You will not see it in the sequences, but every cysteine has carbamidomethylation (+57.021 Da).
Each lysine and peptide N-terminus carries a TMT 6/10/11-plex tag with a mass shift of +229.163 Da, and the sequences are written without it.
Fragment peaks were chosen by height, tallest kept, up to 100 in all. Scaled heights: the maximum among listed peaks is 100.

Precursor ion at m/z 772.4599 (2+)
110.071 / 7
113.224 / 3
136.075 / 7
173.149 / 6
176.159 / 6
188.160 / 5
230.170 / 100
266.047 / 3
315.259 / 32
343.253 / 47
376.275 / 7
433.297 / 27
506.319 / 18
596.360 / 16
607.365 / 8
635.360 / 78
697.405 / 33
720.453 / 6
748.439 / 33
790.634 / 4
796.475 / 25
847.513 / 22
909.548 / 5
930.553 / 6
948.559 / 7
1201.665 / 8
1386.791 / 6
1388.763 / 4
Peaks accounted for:
y1 376.275
y2 433.297
y3 596.360
y4 697.405
y5 796.475
y8 1201.665
b1 343.253
b2 506.319
b3 635.360
b4 748.439
b5 847.513
b6 948.559
b6-18 930.553
a1 315.259
a3 607.365
a4 720.453
imm Y 136.075
intact tag 230.170
Sequences that fit:
1) LYEIVTYGK (prob. 99%)
Theoretical neutral mass: 1542.9063 Da | Precursor mass error: -0.7 ppm | Backbone bonds with an ion: 8 of 8 | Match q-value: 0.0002 | Taxon: Homo sapiens | Specificity: one end was not made by the enzyme | Order taken from the database: none

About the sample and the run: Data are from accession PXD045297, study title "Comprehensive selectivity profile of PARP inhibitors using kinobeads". Sample species: Homo sapiens. Sample conditions: material: lysate mix of HEK293, K-562, HepG2 cells and placenta; method: kinobeads pull-down, TMT labelled. The enzyme used for digestion was trypsin.